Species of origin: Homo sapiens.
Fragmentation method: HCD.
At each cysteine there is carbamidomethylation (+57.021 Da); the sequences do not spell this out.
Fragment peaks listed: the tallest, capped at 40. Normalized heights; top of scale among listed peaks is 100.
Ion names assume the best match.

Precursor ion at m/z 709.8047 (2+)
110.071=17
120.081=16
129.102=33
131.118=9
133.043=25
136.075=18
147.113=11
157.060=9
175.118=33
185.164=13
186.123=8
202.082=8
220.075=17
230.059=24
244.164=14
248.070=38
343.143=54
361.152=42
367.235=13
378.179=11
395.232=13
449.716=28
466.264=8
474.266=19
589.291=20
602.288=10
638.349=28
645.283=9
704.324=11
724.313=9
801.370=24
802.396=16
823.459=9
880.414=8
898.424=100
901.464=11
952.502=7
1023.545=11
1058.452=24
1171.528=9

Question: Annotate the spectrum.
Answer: 175.118 y1; 474.266 y4; 589.291 y5; 704.324 y6; 801.370 y7; 898.424 y8; 449.716 y8(2+); 1058.452 y9; 1171.528 y10; 248.070 b2; 361.152 b3; 880.414 y8-18; 230.059 b2-18; 343.143 b3-18; 133.043 a1; 220.075 a2

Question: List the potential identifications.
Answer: CSLCPPDDLADR [firm]